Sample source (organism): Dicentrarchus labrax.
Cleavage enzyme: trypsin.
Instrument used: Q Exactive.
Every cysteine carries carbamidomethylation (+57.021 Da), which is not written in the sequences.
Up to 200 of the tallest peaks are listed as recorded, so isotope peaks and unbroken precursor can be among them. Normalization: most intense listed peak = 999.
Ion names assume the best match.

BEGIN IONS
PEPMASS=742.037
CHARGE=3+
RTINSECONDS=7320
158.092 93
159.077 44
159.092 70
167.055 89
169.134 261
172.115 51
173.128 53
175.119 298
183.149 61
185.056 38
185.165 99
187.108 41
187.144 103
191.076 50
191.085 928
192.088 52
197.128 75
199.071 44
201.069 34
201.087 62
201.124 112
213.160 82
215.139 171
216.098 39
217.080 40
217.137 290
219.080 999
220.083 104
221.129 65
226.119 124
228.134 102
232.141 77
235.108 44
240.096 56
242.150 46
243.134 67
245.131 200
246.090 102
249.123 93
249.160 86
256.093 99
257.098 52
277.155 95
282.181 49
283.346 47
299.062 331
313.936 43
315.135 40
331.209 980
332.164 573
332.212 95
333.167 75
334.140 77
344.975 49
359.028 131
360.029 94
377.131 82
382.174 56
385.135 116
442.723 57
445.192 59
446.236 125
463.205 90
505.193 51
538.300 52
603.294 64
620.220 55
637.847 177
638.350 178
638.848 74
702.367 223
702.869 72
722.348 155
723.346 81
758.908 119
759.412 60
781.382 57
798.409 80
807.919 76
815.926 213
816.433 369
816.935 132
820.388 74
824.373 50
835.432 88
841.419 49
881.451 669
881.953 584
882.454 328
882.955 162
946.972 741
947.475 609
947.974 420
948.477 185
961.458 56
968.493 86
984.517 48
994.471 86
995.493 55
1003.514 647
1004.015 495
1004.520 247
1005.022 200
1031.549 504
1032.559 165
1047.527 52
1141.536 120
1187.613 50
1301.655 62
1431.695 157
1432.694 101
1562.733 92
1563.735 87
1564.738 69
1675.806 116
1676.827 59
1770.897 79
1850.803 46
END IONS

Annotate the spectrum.
175.12 is y_1+, 232.14 is y_2+, 331.21 is y_3+, 446.24 is y_4+, 722.35 is y_6+, 835.43 is y_7+, 1031.55 is y_9+, 637.85 is y_11++, 702.37 is y_12++, 758.91 is y_13++, 815.93 is y_14++, 881.45 is y_15++, 946.97 is y_16++, 1003.51 is y_17++, 219.08 is b_2+, 332.16 is b_3+, 463.21 is b_4+, 158.09 is y_1-NH3+, 201.07 is b_2-H2O+, 445.19 is b_4-H2O+, 191.09 is a_2+, 169.13 is int(PV-CO), 185.17 is int(VI-CO), 197.13 is int(PV), 199.07 is int(ES-H2O), 213.16 is int(VI), 215.14 is int(LE-CO), 217.08 is int(ES), 217.14 is int(ML-CO), 228.13 is int(NL), 243.13 is int(LE), 245.13 is int(ML), 246.09 is int(MN), 377.13 is int(MMN), 192.09 is a_2+ isotope, 220.08 is b_2+ isotope, 332.21 is y_3+ isotope, 333.17 is b_3+ isotope, 638.35 is y_11++ isotope, 638.85 is y_11++ 2nd isotope, 702.87 is y_12++ isotope, 723.35 is y_6+ isotope, 759.41 is y_13++ isotope, 816.43 is y_14++ isotope, 816.94 is y_14++ 2nd isotope, 881.95 is y_15++ isotope, 882.45 is y_15++ 2nd isotope, 882.96 is y_15++ 3rd isotope, 947.48 is y_16++ isotope, 947.97 is y_16++ 2nd isotope, 948.48 is y_16++ 3rd isotope, 1004.02 is y_17++ isotope, 1004.52 is y_17++ 2nd isotope, 1005.02 is y_17++ 3rd isotope, 1032.56 is y_9+ isotope

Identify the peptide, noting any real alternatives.
1) SMLMMNLESRPVIFEDVGR: 0.99

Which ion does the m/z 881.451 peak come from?
The identity of the m/z 881.451 peak is y_15++: the last 15 residues (MNLESRPVIFEDVGR), charge 2+.

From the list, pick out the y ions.
y1, y2, y3, y4, y6, y7, y9, y11, y12, y13, y14, y15, y16 and y17.

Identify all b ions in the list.
b2, b3 and b4.

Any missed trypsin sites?
No missed sites.